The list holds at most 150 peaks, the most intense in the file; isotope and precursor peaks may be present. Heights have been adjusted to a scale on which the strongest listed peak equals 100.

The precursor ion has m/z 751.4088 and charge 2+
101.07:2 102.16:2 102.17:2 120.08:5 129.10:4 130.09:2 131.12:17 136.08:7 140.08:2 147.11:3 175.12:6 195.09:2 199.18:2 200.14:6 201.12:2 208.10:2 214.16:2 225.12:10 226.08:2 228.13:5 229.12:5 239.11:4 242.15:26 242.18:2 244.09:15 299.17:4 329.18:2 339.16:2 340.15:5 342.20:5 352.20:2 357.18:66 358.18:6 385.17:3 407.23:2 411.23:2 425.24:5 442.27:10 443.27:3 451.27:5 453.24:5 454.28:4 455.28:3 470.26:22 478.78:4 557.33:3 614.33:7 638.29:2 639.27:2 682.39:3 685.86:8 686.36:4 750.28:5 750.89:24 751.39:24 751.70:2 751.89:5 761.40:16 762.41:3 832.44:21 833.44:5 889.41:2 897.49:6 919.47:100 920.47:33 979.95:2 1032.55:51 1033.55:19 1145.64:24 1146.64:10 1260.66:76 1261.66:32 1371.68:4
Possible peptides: {"IQDLISAFYYLR": 0.99}
Theoretical neutral mass: 1500.7977 Da
Error: +3.6 ppm
Share of listed intensity explained: 78%
Bonds covered: 9 of 11
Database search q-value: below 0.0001
From protein: ATP-dependent exonuclease (Celly_1078, F0REV2)
Location: 139-150
Measured neutral mass: 1500.803 Da
Order not shown by the fragments: I1-Q2, Y10-L11
Peak identities:
immonium Q 101.07
immonium F 120.08
immonium Y 136.08
y1 175.12
IS internal 201.12
a2 214.16
b2-NH3 225.12
DL internal 229.12
b2 242.15
QD internal 244.09
a3 329.18
b3-H2O 339.16
b3-NH3 340.15
DLI internal 342.20
b3 357.18
b3 M+1 358.18
a4 442.27
a4 M+1 443.27
y3 451.27
b4-NH3 453.24
b4 470.26
y4 614.33
y11-H2O++ 685.86
y11-H2O++ M+1 686.36
y5 761.40
y5 M+1 762.41
y6 832.44
y6 M+1 833.44
y7 919.47
y7 M+1 920.47
y8 1032.55
y8 M+1 1033.55
y9 1145.64
y9 M+1 1146.64
y10 1260.66
y10 M+1 1261.66

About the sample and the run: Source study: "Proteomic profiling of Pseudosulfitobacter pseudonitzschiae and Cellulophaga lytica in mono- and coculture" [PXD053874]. Species in the dataset: Cellulophaga lytica and Pseudosulfitobacter pseudonitzschiae. The sample: material: cells from agar colonies; medium: RMAR agar (1.2% agar). Cleaved with trypsin. Fragmentation by HCD; spectra measured on Orbitrap Exploris 480.